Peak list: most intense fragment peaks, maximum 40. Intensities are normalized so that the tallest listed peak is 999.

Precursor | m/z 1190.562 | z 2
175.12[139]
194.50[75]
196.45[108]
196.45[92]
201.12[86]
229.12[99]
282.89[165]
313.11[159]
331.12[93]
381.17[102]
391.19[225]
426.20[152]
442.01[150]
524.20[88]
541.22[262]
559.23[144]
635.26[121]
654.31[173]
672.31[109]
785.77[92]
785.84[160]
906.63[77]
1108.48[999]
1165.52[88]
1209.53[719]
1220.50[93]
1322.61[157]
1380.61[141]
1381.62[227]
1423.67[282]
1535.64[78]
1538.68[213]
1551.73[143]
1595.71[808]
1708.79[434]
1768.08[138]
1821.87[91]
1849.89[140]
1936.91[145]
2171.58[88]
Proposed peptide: ENSIDILGDTITPYNVEDSER, secure, 99%
Mods: none | Elemental formula: C100H158N26O41 | Calculated mass: 2379.1078 Da | Explained intensity: 71% | Species: Sparus aurata | Precursor neutral mass: 2379.109 Da | Residues whose order the peaks leave open: E1-S3, P13-V16, E17-D18, S19-E20
Fragment annotation: 1108.48 (y9), 1595.71 (y14), 1209.53 (y10), 1708.79 (y15), 1423.67 (y12), 541.22 (b5-H2O), 391.19 (y3), 1538.68 (y13), 654.31 (b6-H2O), 313.11 (b3-H2O), 1322.61 (y11), 426.20 (b4-H2O), 1936.91 (y17), 559.23 (b5), 175.12 (y1), 635.26 (y5), 672.31 (b6), 229.12 (internal ID), 331.12 (b3), 1821.87 (y16), 201.12 (internal SI)

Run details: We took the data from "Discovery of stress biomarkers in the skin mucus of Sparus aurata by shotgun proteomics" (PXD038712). Species: Sparus aurata. Conditions of this sample: material: skin mucus; treatment: hypoxia. For digestion, trypsin was used. Run on Q Exactive.